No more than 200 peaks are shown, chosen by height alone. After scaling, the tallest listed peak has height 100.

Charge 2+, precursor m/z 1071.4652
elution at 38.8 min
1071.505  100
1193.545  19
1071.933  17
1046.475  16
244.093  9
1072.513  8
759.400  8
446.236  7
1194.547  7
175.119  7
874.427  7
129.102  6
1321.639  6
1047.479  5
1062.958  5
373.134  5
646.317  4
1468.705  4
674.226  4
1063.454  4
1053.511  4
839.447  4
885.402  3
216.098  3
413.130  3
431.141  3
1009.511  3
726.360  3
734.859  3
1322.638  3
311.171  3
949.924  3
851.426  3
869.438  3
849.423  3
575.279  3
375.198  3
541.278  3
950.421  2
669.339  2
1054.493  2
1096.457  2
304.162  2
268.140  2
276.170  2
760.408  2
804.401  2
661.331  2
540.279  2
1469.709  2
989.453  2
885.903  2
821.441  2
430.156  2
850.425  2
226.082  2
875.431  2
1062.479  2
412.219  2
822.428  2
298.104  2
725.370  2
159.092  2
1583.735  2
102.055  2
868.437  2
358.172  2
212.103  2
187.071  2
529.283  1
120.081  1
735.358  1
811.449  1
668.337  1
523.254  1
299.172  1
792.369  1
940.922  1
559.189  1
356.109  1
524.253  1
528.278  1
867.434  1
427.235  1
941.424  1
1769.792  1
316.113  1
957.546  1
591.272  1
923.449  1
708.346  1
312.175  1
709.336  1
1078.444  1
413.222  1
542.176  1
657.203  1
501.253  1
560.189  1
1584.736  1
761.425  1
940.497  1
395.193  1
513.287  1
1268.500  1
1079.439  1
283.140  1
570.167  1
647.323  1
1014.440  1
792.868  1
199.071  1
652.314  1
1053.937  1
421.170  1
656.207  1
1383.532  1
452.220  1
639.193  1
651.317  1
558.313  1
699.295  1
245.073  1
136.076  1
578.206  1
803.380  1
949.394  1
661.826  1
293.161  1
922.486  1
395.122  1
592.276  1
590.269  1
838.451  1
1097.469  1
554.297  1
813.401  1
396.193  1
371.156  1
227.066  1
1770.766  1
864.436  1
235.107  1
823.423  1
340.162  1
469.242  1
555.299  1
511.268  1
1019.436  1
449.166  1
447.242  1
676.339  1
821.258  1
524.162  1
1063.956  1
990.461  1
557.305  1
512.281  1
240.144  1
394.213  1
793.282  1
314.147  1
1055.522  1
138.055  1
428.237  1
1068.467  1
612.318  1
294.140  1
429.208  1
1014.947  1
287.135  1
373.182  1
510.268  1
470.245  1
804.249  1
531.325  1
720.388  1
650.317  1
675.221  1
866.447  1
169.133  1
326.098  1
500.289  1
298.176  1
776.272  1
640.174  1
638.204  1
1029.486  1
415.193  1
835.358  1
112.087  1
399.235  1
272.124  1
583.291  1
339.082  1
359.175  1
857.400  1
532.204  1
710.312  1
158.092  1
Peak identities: [(102.055, "immonium E"), (112.087, "immonium R-NH3"), (120.081, "immonium F"), (158.092, "y1-NH3"), (175.119, "y1"), (187.071, "internal-EG"), (216.098, "a2"), (226.082, "b2-H2O"), (227.066, "b2-NH3"), (244.093, "b2"), (272.124, "internal-AEA"), (276.170, "internal-FK"), (287.135, "y2-NH3"), (298.104, "internal-EEG-H2O"), (304.162, "y2"), (316.113, "internal-EEG"), (356.109, "b3-NH3"), (358.172, "y3-NH3"), (359.175, "y3-NH3 isotope"), (373.134, "b3"), (375.198, "y3"), (413.130, "b4-NH3"), (429.208, "y4-NH3"), (430.156, "b4"), (431.141, "internal-EGED"), (446.236, "y4"), (447.242, "y4 isotope"), (449.166, "internal-GEDF"), (542.176, "b5-NH3"), (575.279, "y5"), (646.317, "y6"), (647.323, "y6 isotope"), (652.314, "y12-H2O++"), (657.203, "b6-NH3"), (674.226, "b6"), (734.859, "y13++"), (735.358, "y13++ isotope"), (759.400, "y7"), (760.408, "y7 isotope"), (792.369, "y14++"), (792.868, "y14++ isotope"), (857.400, "y8-NH3"), (874.427, "y8"), (875.431, "y8 isotope"), (885.402, "y16++"), (885.903, "y16++ isotope"), (940.922, "y17-H2O++"), (941.424, "y17-H2O++ isotope"), (949.394, "b8"), (949.924, "y17++"), (950.421, "y17++ isotope"), (989.453, "y9"), (990.461, "y9 isotope"), (1014.440, "y18++"), (1014.947, "y18++ isotope"), (1046.475, "y10"), (1047.479, "y10 isotope"), (1062.958, "p-NH3++"), (1063.454, "p-NH3++ isotope"), (1063.956, "p-NH3++ 2nd isotope"), (1068.467, "a9"), (1078.444, "b9-H2O"), (1079.439, "b9-H2O isotope"), (1096.457, "b9"), (1097.469, "b9 isotope"), (1193.545, "y11"), (1194.547, "y11 isotope"), (1268.500, "b11"), (1321.639, "y12"), (1322.638, "y12 isotope"), (1383.532, "b12"), (1468.705, "y13"), (1469.709, "y13 isotope"), (1583.735, "y14"), (1584.736, "y14 isotope"), (1769.792, "y16")]
ID: NEEGEDFKFGDDIAEAAER, almost certain
Elemental formula: C90H132N24O37 | Mass error: -1.2 ppm | Share of listed intensity explained: 44% | Cleavages seen: 18 of 18 | Taxon: Saccharomyces cerevisiae | Observed mass: 2140.916 Da | Stretches of unproven order: none

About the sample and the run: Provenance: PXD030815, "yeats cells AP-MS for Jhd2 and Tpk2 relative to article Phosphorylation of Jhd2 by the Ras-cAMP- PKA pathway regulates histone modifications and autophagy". The sample was taken from Saccharomyces cerevisiae. The study asks how glucose availability, via the Ras-cAMP-PKA pathway, regulates histone H3K4 trimethylation through phosphorylation of the demethylase Jhd2 by the PKA subunit Tpk2. Affinity purification-mass spectrometry of tagged Jhd2 and Tpk2 from yeast was used to find interacting proteins and to map Jhd2 phosphorylation sites (S321, S340). Experimental condition: material: affinity-purified protein complexes from cell lysate; medium: YPD rich medium; time: grown to OD600 1.0; extract: anti-FLAG or IgG bead affinity purification, on-bead trypsin digest. Protease used: trypsin. Which instrument and fragmentation? Q Exactive HF and HCD.